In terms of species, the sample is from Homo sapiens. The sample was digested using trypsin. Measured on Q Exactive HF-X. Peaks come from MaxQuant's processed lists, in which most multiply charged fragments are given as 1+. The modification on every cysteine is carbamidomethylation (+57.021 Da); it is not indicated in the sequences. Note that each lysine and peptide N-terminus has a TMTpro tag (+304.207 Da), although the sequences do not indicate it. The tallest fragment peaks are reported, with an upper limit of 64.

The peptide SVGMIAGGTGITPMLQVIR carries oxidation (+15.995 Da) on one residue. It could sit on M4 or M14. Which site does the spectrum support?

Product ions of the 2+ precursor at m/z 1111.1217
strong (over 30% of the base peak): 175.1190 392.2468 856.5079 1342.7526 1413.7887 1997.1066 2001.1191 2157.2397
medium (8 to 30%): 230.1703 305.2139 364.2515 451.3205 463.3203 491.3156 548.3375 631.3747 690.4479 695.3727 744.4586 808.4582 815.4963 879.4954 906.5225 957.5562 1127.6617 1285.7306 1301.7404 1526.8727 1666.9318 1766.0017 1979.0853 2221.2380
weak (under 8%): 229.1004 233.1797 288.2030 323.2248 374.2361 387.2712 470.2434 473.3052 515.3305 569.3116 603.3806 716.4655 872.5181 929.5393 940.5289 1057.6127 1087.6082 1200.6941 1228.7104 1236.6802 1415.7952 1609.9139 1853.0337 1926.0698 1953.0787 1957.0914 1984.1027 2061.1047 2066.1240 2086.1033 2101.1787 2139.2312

A fit to y7 at 856.5079, y13 at 1342.7526 and y14 at 1413.7887 is obtained with M4 and not with M14. The peptide is SVGM[Oxidation]IAGGTGITPMLQVIR; the site is M4.

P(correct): 99%
Peak labels: b1 = 392.2468, y13 = 1342.7526, y14 = 1413.7887, y7 = 856.5079, y1 = 175.1190, y17-64 = 1666.9318, b4-64 = 631.3747, b2 = 491.3156, b3 = 548.3375, y10 = 1127.6617, a2 = 463.3203, p = 2221.2380, y15 = 1526.8727, b5-64 = 744.4586, tag ion = 305.2139, b6-64 = 815.4963, b4 = 695.3727, y18-64 = 1766.0017, y8 = 957.5562, y12 = 1285.7306, a1 = 364.2515, b12-64 = 1301.7404, b5 = 808.4582, b6 = 879.4954, PMLQ internal = 470.2434, y16-64 = 1609.9139, y11 = 1228.7104, PMLQV internal = 569.3116, b10-64 = 1087.6082, b11-64 = 1200.6941, b2-18 = 473.3052, y2 = 288.2030, y4 = 515.3305, y3 = 387.2712, y8-17 = 940.5289, b7-64 = 872.5181, b8-64 = 929.5393